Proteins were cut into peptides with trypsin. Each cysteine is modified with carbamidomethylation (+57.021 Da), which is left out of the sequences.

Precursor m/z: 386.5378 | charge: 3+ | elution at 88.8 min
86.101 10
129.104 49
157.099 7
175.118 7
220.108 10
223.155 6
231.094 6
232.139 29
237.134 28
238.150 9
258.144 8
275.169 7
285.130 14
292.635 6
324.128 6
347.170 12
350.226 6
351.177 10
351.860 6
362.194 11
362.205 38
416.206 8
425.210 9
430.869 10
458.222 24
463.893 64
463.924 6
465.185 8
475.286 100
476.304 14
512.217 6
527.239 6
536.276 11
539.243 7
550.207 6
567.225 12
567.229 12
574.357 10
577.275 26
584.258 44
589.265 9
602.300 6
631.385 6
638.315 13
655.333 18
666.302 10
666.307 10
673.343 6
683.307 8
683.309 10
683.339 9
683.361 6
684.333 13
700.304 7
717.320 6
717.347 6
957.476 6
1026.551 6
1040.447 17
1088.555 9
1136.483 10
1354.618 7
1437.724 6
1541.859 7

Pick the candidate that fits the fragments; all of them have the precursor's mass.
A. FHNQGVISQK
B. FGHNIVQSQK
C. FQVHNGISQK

FHNQGVISQK, labeled A. Match counts for b and y ions: 11 for A, 2 for B and 5 for C.

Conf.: near certain, 99%
Ions assigned: y4 at 475.286; y1-H2O at 129.104; b5 at 584.258; y3 at 362.205; a6 at 655.333; b2 at 285.130; b5-NH3 at 567.229; b6-NH3 at 666.302; y5 at 574.357; y4++ at 238.150; b6 at 683.339; y2-NH3 at 258.144; y2 at 275.169; y6 at 631.385; b4 at 527.239; b5++ at 292.635